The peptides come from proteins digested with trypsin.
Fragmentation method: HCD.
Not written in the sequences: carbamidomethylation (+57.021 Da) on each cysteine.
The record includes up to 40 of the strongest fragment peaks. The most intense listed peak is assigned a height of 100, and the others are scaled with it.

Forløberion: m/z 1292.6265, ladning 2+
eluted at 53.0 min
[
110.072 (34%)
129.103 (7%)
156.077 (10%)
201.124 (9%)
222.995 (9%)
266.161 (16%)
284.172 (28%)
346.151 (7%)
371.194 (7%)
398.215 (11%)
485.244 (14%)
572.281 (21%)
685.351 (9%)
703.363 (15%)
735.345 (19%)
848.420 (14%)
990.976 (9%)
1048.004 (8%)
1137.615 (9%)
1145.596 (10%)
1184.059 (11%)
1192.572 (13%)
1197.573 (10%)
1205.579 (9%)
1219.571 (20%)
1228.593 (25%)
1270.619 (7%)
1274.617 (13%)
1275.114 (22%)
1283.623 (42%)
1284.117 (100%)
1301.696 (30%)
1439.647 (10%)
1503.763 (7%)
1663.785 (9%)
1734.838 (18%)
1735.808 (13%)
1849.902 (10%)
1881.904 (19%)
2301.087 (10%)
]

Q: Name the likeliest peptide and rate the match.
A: SLSTTNVFACSDRPTVIYSSNHK
Confidence: confident
Lower-ranked matches: none

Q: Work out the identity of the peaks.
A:
284.172: y(2)
398.215: y(3)
485.244: y(4)
572.281: y(5)
735.345: y(6)
848.420: y(7)
1145.596: y(10)
1301.696: y(11)
1503.763: y(13)
1663.785: y(14)
1734.838: y(15)
1881.904: y(16)
990.976: y(17)²⁺
1048.004: y(18)²⁺
1192.572: y(21)²⁺
201.124: b(2)
703.363: b(7)
1439.647: b(13)
1849.902: b(17)
2301.087: b(21)
1219.571: b(22)²⁺
129.103: y(1)-H2O
266.161: y(2)-H2O
1184.059: y(21)-NH3²⁺
371.194: b(4)-H2O
685.351: b(7)-H2O
1283.623: prec-H2O²⁺
1284.117: prec-NH3²⁺
110.072: imm H

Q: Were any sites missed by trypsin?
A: Zero missed sites.

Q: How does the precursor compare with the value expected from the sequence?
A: Theory gives m/z 1292.6267; the error is then -0.1 ppm.